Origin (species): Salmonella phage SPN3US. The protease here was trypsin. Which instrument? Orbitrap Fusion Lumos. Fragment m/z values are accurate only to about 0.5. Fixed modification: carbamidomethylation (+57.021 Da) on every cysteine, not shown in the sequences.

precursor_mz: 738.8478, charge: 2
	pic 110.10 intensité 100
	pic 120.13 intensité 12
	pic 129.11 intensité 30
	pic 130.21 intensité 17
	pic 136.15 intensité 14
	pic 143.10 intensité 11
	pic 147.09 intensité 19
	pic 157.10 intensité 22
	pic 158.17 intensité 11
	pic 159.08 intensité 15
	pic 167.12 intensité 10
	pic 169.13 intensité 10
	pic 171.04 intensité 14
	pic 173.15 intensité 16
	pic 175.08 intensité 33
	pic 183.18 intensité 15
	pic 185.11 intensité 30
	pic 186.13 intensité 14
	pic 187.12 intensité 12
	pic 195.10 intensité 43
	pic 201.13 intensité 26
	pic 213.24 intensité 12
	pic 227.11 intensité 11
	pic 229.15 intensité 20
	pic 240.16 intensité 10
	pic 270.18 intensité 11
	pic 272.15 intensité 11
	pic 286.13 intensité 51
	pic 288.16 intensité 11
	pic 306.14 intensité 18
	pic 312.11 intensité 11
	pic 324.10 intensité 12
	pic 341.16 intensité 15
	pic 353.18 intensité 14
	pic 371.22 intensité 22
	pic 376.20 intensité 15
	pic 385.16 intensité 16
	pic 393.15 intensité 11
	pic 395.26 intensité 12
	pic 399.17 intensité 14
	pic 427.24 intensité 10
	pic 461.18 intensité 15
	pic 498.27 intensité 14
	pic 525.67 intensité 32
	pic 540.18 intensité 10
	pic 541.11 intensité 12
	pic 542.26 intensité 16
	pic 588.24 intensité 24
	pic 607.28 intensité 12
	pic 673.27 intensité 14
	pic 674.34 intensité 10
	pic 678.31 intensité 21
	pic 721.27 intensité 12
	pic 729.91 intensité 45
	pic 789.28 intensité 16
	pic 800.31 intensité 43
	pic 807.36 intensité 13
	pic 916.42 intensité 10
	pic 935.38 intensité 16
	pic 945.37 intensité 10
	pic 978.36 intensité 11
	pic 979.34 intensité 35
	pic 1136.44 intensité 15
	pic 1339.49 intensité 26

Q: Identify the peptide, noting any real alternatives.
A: HGEW(diox)QEATLAFR
Conf.: highly likely
Competing matches: none close

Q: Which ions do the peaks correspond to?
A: 175.08 -> y1+ +R | 393.15 -> y3+ +AF | 607.28 -> y5+ +TL | 678.31 -> y6+ +A | 807.36 -> y7+ +E | 935.38 -> y8+ +Q | 1339.49 -> y11+ +GEW(diox) | 195.10 -> b2+ +HG | 324.10 -> b3+ +E | 542.26 -> b4+ +W(diox) | 157.10 -> y1-H2O+ | 376.20 -> y3-NH3+ | 789.28 -> y7-H2O+ | 1136.44 -> y9-NH3+ | 306.14 -> b3-H2O+ | 167.12 -> a2+ | 729.91 -> prec-H2O++ | 120.13 -> imm F